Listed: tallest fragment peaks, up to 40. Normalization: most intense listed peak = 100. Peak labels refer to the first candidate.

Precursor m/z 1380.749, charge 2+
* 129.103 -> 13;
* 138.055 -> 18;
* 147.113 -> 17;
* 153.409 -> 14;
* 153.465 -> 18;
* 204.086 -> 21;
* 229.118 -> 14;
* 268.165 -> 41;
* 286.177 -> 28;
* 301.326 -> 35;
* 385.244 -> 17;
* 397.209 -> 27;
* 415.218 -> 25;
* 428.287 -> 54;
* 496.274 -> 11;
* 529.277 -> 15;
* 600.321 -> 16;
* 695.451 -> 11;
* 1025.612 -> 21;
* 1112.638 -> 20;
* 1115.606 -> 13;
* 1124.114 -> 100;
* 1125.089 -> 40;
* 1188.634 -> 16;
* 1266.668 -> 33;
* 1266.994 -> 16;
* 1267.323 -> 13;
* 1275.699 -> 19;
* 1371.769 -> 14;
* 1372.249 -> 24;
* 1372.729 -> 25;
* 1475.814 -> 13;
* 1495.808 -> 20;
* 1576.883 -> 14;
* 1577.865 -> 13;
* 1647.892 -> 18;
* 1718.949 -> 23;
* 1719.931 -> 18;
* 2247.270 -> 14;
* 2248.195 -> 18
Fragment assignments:
147.113: y1 +K
1025.612: y9
1112.638: y10 +S
1275.699: y11 +Y
1475.814: y13 +SL
1576.883: y14 +T
1647.892: y15 +A
1718.949: y16 +A
1124.114: y21^2
1188.634: y22^2 +E
286.177: b3 +VSV
385.244: b4 +V
1372.729: b14
129.103: y1-18
1115.606: y21-17^2
268.165: b3-18
496.274: b5-18
1371.769: precursor-18^2
1372.249: precursor-17^2
229.118: int(VE)
415.218: int(SVVE)
529.277: int(PGNFI)
Proposed sequence: VSVVEPGNFIAATSLYSPERIQAIAK (0.90)
Modified residues: none | Elemental formula: C125H202N32O38 | Theoretical neutral mass: 2759.4858 Da | Intensity explained: 56% | Bonds covered: 12 of 25 | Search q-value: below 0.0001 | Protein's organism: Mus musculus | Precursor neutral mass: 2759.483 Da | Order not shown by the fragments: V1-V3, P6-I10, P18-A25

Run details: Species of origin: Mus musculus. Experimental condition: strain: C57BL/10J; extract: SDS lysate, MED FASP LysC and trypsin digest. Digestion enzyme: trypsin. Spectra were acquired by HCD fragmentation; the instrument was Q Exactive HF.